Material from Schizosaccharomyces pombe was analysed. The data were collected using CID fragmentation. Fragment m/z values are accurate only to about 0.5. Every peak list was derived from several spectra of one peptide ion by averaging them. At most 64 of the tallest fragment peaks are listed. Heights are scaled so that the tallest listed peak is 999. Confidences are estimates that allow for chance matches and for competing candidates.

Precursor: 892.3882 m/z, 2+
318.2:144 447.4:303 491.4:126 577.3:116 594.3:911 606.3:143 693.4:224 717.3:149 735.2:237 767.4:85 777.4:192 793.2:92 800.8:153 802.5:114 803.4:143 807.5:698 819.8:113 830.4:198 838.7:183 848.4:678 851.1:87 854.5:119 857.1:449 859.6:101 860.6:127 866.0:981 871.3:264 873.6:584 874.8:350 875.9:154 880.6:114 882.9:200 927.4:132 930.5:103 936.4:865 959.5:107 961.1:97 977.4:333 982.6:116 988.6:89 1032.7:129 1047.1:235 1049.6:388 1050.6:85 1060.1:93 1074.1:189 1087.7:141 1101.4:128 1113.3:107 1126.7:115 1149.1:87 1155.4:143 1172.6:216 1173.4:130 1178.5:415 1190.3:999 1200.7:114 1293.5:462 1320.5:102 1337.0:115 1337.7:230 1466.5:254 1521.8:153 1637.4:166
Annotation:
318.2: y3
447.4: y4
491.4: b4
577.3: y5-17
594.3: y5
606.3: b5
693.4: y6
717.3: b6-18
735.2: b6
807.5: y7
830.4: b7-18
848.4: b7
936.4: y8
959.5: b8-18
977.4: b8
1049.6: y9
1050.6: y9 iso1
1172.6: b10-18
1173.4: b10-18 iso1
1178.5: y10
1190.3: b10
1293.5: y11
1320.5: b11-17
1337.7: b11
1466.5: b12
1521.8: y13
Possible peptides:
1. DM[Oxidation]DLDEIENVFEGNK: 0.99
Matched intensity: 56%